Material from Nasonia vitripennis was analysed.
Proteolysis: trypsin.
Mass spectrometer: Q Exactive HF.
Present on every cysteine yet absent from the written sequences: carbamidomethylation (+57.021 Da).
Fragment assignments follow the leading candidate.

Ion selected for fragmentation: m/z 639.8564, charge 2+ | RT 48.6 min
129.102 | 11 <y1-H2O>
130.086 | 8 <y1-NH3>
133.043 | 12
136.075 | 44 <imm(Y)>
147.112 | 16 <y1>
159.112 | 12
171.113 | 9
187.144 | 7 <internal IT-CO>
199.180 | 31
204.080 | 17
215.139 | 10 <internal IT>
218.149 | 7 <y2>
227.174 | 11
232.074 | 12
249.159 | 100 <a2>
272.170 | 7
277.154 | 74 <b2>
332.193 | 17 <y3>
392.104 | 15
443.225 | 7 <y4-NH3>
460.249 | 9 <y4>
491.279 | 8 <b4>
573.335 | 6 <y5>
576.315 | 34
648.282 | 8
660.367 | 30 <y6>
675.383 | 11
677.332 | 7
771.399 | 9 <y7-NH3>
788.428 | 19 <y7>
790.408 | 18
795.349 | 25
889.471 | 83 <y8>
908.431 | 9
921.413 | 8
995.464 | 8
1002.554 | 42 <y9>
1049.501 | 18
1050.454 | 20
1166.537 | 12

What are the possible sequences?
LYITQSLQNAK
Certainty: very high, 99%
Likely also present: IGNSLFDEEGAK [z=2] - b2 171.113, y6 648.282, y7 795.349, y8 908.431, y9 995.464, y11 1166.537